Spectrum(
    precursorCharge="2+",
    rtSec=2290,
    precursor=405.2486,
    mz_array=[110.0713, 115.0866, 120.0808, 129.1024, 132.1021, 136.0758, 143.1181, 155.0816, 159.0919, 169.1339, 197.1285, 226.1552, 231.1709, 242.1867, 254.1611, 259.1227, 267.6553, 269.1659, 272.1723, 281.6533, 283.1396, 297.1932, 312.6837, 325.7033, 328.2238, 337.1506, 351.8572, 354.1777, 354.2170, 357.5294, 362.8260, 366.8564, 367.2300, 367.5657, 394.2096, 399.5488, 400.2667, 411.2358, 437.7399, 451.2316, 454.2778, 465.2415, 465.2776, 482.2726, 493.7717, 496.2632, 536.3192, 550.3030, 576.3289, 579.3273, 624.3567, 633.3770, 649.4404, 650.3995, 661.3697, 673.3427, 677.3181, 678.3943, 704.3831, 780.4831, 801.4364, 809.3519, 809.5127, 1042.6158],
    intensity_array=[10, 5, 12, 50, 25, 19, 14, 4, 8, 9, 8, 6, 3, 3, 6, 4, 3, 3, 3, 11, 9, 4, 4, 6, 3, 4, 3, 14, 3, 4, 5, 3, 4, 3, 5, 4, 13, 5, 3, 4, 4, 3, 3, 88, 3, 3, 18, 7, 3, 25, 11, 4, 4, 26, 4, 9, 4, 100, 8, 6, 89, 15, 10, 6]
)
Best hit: KPGQAPVL
Probability correct: 95%
Modifications: none
Molecular formula: C37H64N10O10
Monoisotopic mass: 808.4807 Da
Explained intensity: 45%
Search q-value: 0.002
Peak labels:
678.3943  b(7)
482.2726  b(5)
650.3995  a(7)
132.1021  y(1)
579.3273  b(6)
354.1777  internal PGQA
281.6533  b(6)-NH3^2+
283.1396  internal PGQ
550.3030  internal PGQAPV
226.1552  b(2)
411.2358  b(4)
394.2096  b(4)-NH3
451.2316  internal PGQAP
454.2778  a(5)
661.3697  b(7)-NH3
328.2238  y(3)
231.1709  y(2)
465.2415  b(5)-NH3

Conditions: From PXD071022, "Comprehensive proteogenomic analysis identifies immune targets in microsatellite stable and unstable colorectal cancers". Species: Homo sapiens. Sample details: material: primary tumor tissue (colon); clinical group: colorectal adenocarcinoma; extract: HLA class I peptides (W6/32 immunoprecipitation). Prep note: protease digestion skipped. Mass spectrometer: Orbitrap Ascend.